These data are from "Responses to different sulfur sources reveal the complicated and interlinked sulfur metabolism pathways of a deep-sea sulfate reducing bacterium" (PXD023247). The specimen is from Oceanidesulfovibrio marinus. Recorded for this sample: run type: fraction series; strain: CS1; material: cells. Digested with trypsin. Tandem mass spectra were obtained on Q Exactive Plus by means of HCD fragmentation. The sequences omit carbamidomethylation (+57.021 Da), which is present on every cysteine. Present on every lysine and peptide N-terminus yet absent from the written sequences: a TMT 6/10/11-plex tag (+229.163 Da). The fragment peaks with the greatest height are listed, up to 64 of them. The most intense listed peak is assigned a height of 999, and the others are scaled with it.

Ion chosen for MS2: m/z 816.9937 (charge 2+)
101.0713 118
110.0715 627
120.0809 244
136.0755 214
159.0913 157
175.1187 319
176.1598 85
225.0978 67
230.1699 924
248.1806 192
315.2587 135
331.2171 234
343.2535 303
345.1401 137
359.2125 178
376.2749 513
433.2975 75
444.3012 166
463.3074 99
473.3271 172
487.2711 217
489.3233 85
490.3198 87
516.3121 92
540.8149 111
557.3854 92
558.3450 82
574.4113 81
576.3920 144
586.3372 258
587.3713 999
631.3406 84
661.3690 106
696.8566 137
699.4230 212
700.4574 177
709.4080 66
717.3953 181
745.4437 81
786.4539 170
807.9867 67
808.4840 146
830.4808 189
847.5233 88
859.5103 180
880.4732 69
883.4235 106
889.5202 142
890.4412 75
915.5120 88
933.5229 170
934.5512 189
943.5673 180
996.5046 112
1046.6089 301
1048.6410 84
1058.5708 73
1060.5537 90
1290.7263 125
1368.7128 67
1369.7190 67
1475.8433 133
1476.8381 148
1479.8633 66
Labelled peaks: y1 +K at 376.2749; y2 +G at 433.2975; y3 +G at 490.3198; y4 +P at 587.3713; y5 +L at 700.4574; y6 +F at 847.5233; y7 +S at 934.5512; b1 +E at 359.2125; b2 +Q at 487.2711; b3 +V at 586.3372; b4 +L at 699.4230; b5 +S at 786.4539; b6 +F at 933.5229; b7 +L at 1046.6089; b6-H2O at 915.5120; a1 at 331.2171; a3 at 558.3450; precursor-H2O 2+ at 807.9867; precursor-NH3 2+ at 808.4840; imm. Q at 101.0713; imm. F at 120.0809; cleaved tag at 230.1699
Candidates:
1. EQVLSFLPGGK	firm
PTMs: only the fixed ones; Elemental formula: C70[13C]8H127N15[15N]2O20; Calculated mass: 1631.9652 Da; Mass error: +4.7 ppm; Explained intensity: 49%; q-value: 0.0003; Observed mass: 1631.973 Da; Residues the ladder does not order: none